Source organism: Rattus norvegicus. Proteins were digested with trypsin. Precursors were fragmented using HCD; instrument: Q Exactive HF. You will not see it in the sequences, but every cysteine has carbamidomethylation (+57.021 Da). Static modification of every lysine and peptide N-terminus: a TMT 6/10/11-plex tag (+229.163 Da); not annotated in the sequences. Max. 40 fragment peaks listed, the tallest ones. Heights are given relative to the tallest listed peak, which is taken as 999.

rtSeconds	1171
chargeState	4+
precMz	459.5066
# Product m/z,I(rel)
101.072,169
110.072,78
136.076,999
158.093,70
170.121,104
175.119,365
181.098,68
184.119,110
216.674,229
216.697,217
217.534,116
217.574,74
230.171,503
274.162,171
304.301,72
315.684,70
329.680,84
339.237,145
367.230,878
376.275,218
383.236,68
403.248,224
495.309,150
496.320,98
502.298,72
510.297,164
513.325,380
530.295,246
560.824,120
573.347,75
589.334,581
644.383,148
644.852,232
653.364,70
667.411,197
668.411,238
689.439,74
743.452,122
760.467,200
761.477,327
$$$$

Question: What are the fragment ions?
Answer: 175.119 [y1]; 403.248 [y4^2]; 510.297 [y6^2]; 560.824 [y7^2]; 589.334 [y8^2]; 653.364 [y9^2]; 367.230 [b1]; 184.119 [b1^2]; 530.295 [b2]; 329.680 [b3^2]; 158.093 [y1-NH3]; 644.852 [y9-NH3^2]; 339.237 [a1]; 502.298 [a2]; 101.072 [immonium Q]; 110.072 [immonium H]; 136.076 [immonium Y]; 230.171 [cleaved tag]

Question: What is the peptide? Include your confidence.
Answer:
1. HYQGTVDKLCR (high, 99%)

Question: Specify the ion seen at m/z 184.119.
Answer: The signal at m/z 184.119 is annotated b1^2: the first residue (H), charge 2+.

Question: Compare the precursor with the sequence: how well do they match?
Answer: Compared with the calculated m/z (459.5054), the error amounts to +2.6 ppm.

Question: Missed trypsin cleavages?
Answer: Cleavage was missed after K8, for a total of 1.